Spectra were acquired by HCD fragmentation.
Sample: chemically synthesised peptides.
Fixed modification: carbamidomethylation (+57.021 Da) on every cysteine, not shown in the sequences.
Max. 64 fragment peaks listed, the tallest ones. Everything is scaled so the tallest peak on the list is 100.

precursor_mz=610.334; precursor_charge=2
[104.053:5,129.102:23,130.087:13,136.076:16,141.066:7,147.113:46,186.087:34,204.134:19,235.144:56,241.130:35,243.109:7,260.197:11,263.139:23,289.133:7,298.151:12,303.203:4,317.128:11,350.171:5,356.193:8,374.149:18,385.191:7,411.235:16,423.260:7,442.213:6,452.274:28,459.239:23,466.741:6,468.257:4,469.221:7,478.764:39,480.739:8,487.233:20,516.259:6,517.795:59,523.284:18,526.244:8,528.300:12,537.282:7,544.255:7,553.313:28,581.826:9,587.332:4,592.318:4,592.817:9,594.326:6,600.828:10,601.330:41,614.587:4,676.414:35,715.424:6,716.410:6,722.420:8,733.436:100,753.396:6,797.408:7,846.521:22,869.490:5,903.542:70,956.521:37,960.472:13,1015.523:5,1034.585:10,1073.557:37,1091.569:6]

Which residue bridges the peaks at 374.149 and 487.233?
The residue matching the gap of 113.084 is leucine or isoleucine (L/I), residue mass 113.084.

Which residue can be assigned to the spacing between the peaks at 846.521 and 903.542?
Measured gap 57.021 versus residue mass 57.021: a match to glycine (G).

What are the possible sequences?
GGAMGLGPRYLK
How sure: 99%

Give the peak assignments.
147.113 = y(1), 260.197 = y(2), 423.260 = y(3), 676.414 = y(5), 733.436 = y(6), 846.521 = y(7), 903.542 = y(8), 452.274 = y(8)++, 1034.585 = y(9), 517.795 = y(9)++, 553.313 = y(10)++, 581.826 = y(11)++, 186.087 = b(3), 317.128 = b(4), 374.149 = b(5), 487.233 = b(6), 544.255 = b(7), 797.408 = b(9), 960.472 = b(10), 480.739 = b(10)++, 1073.557 = b(11), 537.282 = b(11)++, 129.102 = y(1)-H2O, 130.087 = y(1)-NH3, 716.410 = y(6)-NH3, 469.221 = b(6)-H2O, 526.244 = b(7)-H2O, 289.133 = a(4), 459.239 = a(6), 516.259 = a(7), 601.330 = parent-H2O++, 104.053 = immonium M, 136.076 = immonium Y

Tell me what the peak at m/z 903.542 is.
m/z 903.542 is labelled y(8), which refers to the last 8 residues (GLGPRYLK), charge 1+.

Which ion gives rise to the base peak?
At m/z 733.436: y(6), corresponding to the last 6 residues (GPRYLK), charge 1+.